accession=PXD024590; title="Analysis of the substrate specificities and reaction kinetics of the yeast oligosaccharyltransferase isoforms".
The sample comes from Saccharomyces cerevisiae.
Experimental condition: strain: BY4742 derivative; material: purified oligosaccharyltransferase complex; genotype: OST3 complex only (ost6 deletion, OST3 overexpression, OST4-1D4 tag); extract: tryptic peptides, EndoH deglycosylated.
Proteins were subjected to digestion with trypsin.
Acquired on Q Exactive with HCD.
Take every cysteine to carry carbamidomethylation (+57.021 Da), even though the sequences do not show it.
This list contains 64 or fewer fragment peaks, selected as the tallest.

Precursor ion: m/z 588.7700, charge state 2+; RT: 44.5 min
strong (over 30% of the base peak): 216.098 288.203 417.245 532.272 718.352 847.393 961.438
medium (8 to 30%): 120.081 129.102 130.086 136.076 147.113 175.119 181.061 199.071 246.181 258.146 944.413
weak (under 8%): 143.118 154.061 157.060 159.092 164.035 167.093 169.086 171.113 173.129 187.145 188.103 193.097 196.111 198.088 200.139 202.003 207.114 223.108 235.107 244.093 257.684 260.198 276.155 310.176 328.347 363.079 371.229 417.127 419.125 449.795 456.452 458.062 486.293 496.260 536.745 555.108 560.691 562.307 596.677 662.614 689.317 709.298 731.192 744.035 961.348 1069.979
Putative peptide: SQNEWDELR - 0.99
Formula: C49H73N15O19 | Monoisotopic mass: 1175.5207 Da | Error: +4.0 ppm | Matched intensity: 57% | From protein: Nucleoporin NUP82 (NUP82, P40368) | Position in protein: 676-684 | Protein's organism: Saccharomyces cerevisiae | Neutral mass: 1175.525 Da
Fragment matches: 159.092: imm(W), 175.119: y1, 188.103: a2, 198.088: b2-H2O, 199.071: b2-NH3, 216.098: b2, 244.093: int NE, 288.203: y2, 417.245: y3, 532.272: y4, 718.352: y5, 847.393: y6, 944.413: y7-NH3, 961.438: y7